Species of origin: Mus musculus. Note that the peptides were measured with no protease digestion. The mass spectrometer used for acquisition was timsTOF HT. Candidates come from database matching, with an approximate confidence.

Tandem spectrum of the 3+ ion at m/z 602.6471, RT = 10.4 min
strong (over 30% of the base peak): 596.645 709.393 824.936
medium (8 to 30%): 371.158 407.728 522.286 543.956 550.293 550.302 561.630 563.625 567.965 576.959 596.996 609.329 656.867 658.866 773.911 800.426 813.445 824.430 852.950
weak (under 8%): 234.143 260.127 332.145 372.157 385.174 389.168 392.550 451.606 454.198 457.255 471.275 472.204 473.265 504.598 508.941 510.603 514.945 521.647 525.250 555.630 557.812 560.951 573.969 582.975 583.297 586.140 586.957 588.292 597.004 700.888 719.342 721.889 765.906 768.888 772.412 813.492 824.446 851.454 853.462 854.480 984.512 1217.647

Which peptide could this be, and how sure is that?
TGTETVFEKPKEGPAKS
Probability correct: 0.99

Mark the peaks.
parent-H2O+++ at 596.645 | y15++ isotope at 824.936 | y13++ at 709.393 | y11++ at 609.329 | y14++ at 773.911 | y15++ at 824.430 | y16++ at 852.950 | y8+ at 813.445 | y12++ at 658.866 | b4-H2O+ at 371.158 | y2+ at 234.143 | y9++ at 471.275 | y13-NH3++ at 700.888 | b3+ at 260.127 | y11+ at 1217.647 | b4+ at 389.168 | b5-H2O+ at 472.204 | int. TET at 332.145 | y6+ at 588.292

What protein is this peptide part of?
Musculoskeletal embryonic nuclear protein 1 (Mustn1, Q99JI1), residues 63 to 79.

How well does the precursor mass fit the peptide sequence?
Calculated m/z: 602.6475; error: -0.7 ppm.

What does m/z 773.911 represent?
Peak m/z 773.911 -> y14++: the last 14 residues (ETVFEKPKEGPAKS), charge 2+.

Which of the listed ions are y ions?
y2, y6, y8, y9, y11, y12, y13, y14, y15 and y16.